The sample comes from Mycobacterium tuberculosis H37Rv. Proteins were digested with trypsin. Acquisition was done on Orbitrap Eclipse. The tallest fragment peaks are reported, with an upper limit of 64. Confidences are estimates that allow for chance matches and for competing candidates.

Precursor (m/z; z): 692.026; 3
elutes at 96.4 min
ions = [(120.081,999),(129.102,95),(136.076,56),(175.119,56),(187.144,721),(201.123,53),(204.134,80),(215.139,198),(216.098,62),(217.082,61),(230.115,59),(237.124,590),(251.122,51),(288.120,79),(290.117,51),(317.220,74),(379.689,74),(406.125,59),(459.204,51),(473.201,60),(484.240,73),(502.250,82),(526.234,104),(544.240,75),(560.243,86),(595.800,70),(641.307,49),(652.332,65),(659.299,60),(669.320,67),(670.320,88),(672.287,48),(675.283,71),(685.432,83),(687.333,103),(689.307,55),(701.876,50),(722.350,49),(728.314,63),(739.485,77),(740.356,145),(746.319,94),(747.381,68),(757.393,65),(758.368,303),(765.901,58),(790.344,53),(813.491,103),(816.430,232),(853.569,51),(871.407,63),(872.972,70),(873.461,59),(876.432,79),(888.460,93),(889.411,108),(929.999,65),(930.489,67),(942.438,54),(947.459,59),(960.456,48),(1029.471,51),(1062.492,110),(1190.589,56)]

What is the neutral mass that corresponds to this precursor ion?
A neutral mass of 2073.056 Da follows from (m/z − 1.00728) × 3.

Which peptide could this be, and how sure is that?
GGTNLTQVLKDAESDEVLGK - near certain, 99%

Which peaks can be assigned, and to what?
129.102 → y1-H2O
204.134 → y2
216.098 → b3
317.220 → y3
595.800 → y11++
701.876 → y13++
747.381 → y7
757.393 → y14-NH3++
765.901 → y14++
816.430 → y15++
872.972 → y16++
876.432 → y8
929.999 → y17++
947.459 → y9
1062.492 → y10
1190.589 → y11
Further peaks fit a co-eluting peptide: TISEAGQAMASTEGNVTGMFA, 3+, precursor 691.65. Ions: b2 215.139, y2 237.124, b5 502.250, y5 526.234, b7 687.333, b8 758.368, b9 889.411